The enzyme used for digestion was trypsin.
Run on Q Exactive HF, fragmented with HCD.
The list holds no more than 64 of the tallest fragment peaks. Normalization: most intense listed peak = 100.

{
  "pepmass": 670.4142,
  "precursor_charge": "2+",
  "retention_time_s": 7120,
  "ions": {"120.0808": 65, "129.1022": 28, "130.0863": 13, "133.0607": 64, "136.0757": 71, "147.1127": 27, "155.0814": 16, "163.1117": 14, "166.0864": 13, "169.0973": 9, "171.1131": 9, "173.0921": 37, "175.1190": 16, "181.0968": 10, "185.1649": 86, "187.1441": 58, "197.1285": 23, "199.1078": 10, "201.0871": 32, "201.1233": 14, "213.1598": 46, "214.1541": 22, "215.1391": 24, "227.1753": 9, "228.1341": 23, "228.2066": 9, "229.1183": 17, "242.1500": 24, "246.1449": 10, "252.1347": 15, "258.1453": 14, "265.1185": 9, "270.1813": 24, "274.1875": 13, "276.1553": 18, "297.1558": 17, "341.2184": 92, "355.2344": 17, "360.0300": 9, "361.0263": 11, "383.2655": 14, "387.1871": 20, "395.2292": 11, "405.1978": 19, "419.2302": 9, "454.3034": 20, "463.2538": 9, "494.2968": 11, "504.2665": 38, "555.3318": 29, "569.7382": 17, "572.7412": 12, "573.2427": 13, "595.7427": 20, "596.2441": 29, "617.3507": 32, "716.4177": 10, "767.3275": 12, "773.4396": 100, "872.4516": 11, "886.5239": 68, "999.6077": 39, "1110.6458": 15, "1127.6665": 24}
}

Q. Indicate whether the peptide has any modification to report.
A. No, there is none to report.

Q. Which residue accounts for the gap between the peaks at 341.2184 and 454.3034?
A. Gap of 113.0850 observed, consistent with residue mass 113.0841 for leucine or isoleucine (L/I).

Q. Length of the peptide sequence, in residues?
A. Length: 12 residues.

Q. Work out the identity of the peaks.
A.
773.44,y7
341.22,b3
185.16,a2
886.52,y8
213.16,b2
999.61,y9
504.27,y4
617.35,y5
555.33,y10-H2O^2
129.10,y1-H2O
147.11,y1
242.15,internal QL
1127.67,y10
270.18,internal LGV
228.13,internal VQ
214.15,internal QL-CO
454.30,b4
387.19,y3-H2O
405.20,y3
276.16,y2
355.23,internal QLL
229.12,internal VE
1110.65,y10-NH3
383.27,internal LLGV
201.12,internal VE-CO
258.15,y2-H2O
130.09,y1-NH3
716.42,y6
227.18,internal LL
171.11,internal LG

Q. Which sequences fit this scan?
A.
1) LVQLLGVIVEEK (99%)

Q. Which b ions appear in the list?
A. b2, b3 and b4.